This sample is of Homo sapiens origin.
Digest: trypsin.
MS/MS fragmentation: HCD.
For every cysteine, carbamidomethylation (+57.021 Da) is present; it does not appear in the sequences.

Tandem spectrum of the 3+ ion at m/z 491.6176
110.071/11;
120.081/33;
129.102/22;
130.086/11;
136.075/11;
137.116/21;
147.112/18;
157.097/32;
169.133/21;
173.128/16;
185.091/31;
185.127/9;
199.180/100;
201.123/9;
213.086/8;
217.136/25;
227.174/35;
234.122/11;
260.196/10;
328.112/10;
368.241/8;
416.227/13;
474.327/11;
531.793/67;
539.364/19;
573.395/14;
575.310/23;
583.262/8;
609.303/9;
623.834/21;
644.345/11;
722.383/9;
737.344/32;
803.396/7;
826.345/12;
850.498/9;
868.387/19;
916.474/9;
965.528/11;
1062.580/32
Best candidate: IIPSPDDSKFLLK
Certainty: very high
PTMs: none
Protein: Phosphatidylinositide phosphatase SAC2 (INPP5F, Q9Y2H2)
Position in protein: 120-132
Organism: Homo sapiens
Fragment annotation: 120.081 = imm F, 129.102 = y1-H2O, 130.086 = y1-NH3, 147.112 = y1, 157.097 = PS-CO internal, 185.091 = PS internal, 199.180 = a2, 213.086 = PD internal, 227.174 = b2, 260.196 = y2, 328.112 = PDD internal, 368.241 = y6²⁺, 416.227 = y11³⁺, 531.793 = y9²⁺, 575.310 = y10²⁺, 623.834 = y11²⁺, 850.498 = y7, 965.528 = y8, 1062.580 = y9